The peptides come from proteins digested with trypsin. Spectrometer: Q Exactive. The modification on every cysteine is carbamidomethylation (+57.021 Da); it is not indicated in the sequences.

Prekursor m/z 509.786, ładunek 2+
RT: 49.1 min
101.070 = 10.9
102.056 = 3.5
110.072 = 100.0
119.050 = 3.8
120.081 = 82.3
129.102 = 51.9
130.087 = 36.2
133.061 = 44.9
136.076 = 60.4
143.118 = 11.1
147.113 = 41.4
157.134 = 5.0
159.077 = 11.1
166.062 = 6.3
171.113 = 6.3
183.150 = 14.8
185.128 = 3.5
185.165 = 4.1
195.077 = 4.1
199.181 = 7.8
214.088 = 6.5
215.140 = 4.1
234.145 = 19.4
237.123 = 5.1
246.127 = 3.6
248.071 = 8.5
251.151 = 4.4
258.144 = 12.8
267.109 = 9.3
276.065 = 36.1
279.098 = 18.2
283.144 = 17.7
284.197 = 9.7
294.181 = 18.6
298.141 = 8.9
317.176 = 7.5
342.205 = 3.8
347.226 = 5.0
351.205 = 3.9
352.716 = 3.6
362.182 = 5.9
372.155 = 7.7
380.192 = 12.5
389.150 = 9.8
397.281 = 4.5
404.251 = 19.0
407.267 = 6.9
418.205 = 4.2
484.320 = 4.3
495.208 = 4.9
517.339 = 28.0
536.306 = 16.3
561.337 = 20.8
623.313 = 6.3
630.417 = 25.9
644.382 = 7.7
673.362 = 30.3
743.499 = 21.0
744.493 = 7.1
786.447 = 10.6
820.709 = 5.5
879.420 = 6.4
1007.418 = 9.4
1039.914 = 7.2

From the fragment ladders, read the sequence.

The precursor at m/z 509.786, charge 2+, has a neutral mass of 1017.557 Da.

From the C-terminus, the y series, with water plus one proton (19.018) as its origin:
y1 147.113: +128.095 = K
y2 234.145: +87.032 = S
y3 347.226: +113.081 = L/I
y4 404.251: +57.025 = G
y5 517.339: +113.088 = L/I
y6 630.417: +113.078 = L/I
y7 743.499: +113.082 = L/I
The whole peptide (MH+) lies 275.07 above the last y ion, matching possibly C(+57.02) + D (order not shown)

b series read N-terminus first; origin at a proton (1.007):
b2 276.065: +275.058 = possibly C(+57.02) + D (order not shown)
b3 389.150: +113.085 = L/I

What the steps support is (275.058 Da)LLLGLSK; they leave the rest open. I and L are not distinguished.

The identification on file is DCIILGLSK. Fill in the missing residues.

Gap 275.058 -> DC[Carbamidomethyl] (275.058)
Its calculated mass is 1017.553 Da, and the precursor gives 1017.557.

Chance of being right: 99%
Explained peaks: y(1) at 147.113, y(2) at 234.145, y(3) at 347.226, y(4) at 404.251, y(5) at 517.339, y(6) at 630.417, y(7) at 743.499, b(2) at 276.065, b(3) at 389.150, y(1)-H2O at 129.102, y(1)-NH3 at 130.087, a(2) at 248.071, int. GLS at 258.144, int. ILG at 284.197, int. IILG at 397.281